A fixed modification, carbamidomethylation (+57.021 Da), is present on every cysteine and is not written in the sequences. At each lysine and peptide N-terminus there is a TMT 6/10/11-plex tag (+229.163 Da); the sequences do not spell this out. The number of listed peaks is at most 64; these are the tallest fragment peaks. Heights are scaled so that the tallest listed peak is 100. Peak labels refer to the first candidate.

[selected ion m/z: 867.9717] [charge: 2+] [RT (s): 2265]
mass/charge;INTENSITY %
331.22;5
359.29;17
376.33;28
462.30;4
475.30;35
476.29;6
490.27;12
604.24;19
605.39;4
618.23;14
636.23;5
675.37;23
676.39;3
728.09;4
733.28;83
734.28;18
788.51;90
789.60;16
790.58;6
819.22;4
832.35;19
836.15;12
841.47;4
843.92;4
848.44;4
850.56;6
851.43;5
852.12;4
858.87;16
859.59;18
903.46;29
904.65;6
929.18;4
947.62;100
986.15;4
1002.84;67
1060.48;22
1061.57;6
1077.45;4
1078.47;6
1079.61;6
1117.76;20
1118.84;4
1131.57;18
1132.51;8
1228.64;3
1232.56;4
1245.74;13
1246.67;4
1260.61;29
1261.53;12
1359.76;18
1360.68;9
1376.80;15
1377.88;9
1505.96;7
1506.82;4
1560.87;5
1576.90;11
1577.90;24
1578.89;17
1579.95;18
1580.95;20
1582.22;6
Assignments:
376.33: y1
475.30: y2
604.24: y3
675.37: y4
788.51: y5
903.46: y6
1002.84: y7
1117.76: y8
1245.74: y9
1376.80: y10
359.29: b1
490.27: b2
618.23: b3
733.28: b4
832.35: b5
947.62: b6
1060.48: b7
1131.57: b8
1260.61: b9
1359.76: b10
1228.64: y9-NH3
331.22: a1
462.30: a2
1232.56: a9
858.87: precursor-H2O²⁺
476.29: y2 M+1
605.39: y3 M+1
676.39: y4 M+1
734.28: b4 M+1
789.60: y5 M+1
904.65: y6 M+1
1061.57: b7 M+1
1118.84: y8 M+1
1132.51: b8 M+1
1246.67: y9 M+1
1261.53: b9 M+1
1360.68: b10 M+1
1377.88: y10 M+1
Peptide call: EMQDVDLAEVK - near certain, 99%
Modifications: only the fixed ones; Elemental formula: C69[13C]8H129N15[15N]2O25S; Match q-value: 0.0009; Protein's organism: Homo sapiens; Observed mass: 1733.929 Da; Order taken from the database: none

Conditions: Species of origin: Homo sapiens. Sample details: material: cells (streptavidin-enriched proximity-labeled proteins); genotype: doxycycline-inducible AT1R-APEX overexpression; extract: biotin-streptavidin enrichment; method: TMT multiplexed labeling, Orbitrap. Protease for the digest: trypsin. How were the ions fragmented? By CID. Fragment masses are of low resolution, good to about 0.5 m/z.